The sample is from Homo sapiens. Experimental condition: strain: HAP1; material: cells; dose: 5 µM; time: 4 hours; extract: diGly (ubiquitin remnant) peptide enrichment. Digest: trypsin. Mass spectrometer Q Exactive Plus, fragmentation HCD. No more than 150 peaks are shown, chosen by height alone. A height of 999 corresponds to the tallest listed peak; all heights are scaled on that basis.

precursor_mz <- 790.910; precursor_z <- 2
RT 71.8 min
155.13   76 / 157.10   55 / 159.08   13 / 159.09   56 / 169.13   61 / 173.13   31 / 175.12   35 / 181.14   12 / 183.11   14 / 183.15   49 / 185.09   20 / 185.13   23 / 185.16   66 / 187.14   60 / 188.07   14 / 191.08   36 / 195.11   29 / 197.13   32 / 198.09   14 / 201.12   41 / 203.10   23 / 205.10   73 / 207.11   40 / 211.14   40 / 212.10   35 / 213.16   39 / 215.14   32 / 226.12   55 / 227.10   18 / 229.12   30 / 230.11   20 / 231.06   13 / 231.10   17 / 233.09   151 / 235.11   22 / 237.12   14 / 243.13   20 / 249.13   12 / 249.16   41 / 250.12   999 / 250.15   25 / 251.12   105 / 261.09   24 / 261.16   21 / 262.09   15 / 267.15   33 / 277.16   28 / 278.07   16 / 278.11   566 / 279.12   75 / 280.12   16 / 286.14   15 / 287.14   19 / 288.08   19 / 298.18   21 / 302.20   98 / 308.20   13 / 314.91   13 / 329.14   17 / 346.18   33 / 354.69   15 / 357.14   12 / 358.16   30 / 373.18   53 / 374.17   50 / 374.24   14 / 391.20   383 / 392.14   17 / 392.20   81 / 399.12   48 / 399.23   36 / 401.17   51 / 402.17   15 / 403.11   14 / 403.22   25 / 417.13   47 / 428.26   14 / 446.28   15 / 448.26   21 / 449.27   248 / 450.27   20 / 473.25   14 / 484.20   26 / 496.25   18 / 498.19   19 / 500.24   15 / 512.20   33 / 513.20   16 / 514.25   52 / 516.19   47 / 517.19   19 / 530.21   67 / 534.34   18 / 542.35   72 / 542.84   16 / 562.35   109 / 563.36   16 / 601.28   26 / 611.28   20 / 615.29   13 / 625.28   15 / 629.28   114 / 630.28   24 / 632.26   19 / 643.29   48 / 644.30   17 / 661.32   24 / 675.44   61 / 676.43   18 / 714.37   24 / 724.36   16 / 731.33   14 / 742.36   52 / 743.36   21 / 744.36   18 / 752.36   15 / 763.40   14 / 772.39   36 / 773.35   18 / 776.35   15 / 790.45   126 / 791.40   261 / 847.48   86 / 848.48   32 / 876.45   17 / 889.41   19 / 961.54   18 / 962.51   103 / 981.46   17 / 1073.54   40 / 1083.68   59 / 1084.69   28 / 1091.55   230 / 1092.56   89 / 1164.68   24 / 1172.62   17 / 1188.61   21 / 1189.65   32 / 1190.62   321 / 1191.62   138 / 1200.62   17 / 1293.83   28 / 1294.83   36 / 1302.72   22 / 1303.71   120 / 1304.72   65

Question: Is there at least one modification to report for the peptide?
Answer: Yes, the following: a heavy SILAC label on K13.

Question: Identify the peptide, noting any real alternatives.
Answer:
  NYIVEDGDIIFFK(+8), probability 99%

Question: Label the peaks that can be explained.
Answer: 155.13 y(1), 302.20 y(2), 449.27 y(3), 562.35 y(4), 675.44 y(5), 847.48 y(7), 962.51 y(8), 1091.55 y(9), 1190.62 y(10), 1303.71 y(11), 278.11 b(2), 391.20 b(3), 1073.54 y(9)-H2O, 1172.62 y(10)-H2O, 261.09 b(2)-NH3, 373.18 b(3)-H2O, 374.17 b(3)-NH3, 473.25 b(4)-NH3, 773.35 b(7)-H2O, 250.12 a(2), 185.16 internal IV-CO, 201.12 internal VE-CO, 213.16 internal IV, 229.12 internal VE, 249.16 internal YI-CO, 261.16 internal IF, 277.16 internal YI, 286.14 internal GDI, 288.08 internal DGD, 399.23 internal GDII, 401.17 internal VEDG, 417.13 internal EDGD, 251.12 a(2) isotope, 279.12 b(2) isotope, 280.12 b(2) 2nd isotope, 392.20 b(3) isotope, 402.17 internal VEDG isotope, 450.27 y(3) isotope, 848.48 y(7) isotope, 1092.56 y(9) isotope, 1191.62 y(10) isotope, 1304.72 y(11) isotope

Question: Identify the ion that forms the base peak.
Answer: Assignment for m/z 250.12: a(2), i.e. the first 2 residues (NY), charge 1+, minus CO.

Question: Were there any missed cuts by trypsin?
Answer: The peptide contains none.

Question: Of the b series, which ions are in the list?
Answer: b2 and b3.